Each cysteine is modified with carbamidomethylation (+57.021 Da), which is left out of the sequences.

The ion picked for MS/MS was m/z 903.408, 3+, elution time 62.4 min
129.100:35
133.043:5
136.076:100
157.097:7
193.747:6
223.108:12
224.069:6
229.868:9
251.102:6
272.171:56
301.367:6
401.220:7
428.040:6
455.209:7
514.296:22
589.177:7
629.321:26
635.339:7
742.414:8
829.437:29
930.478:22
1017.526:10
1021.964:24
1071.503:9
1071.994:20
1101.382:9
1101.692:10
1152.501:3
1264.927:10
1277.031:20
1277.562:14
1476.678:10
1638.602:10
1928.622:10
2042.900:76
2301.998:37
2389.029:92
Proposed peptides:
1) GVYSCVAENDHGSDLSSTSIDIEPR (prob. 99%)
Mods: only the fixed ones
Theoretical neutral mass: 2707.2032 Da
Intensity explained: 78%
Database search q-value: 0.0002
Measured neutral mass: 2707.202 Da
Identified fragments:
272.17: y2 +PR
401.22: y3 +E
514.30: y4 +I
629.32: y5 +D
742.41: y6 +I
829.44: y7 +S
930.48: y8 +T
1017.53: y9 +S
2042.90: y19
1021.96: y19 2+
1071.50: y20 2+ +V
2302.00: y21 +C
2389.03: y22 +S
157.10: b2 +GV
129.10: a2
223.11: YS-CO internal
251.10: YS internal
455.21: DIEP internal
133.04: immonium C(cam)
136.08: immonium Y

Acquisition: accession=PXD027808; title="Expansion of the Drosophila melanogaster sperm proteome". The material is from Drosophila melanogaster. Conditions of this sample: strain: w1118; material: sperm from seminal vesicles; time: 7 days old; medium: cornmeal medium. The peptides come from proteins digested with trypsin. Instrument for these spectra: Q Exactive.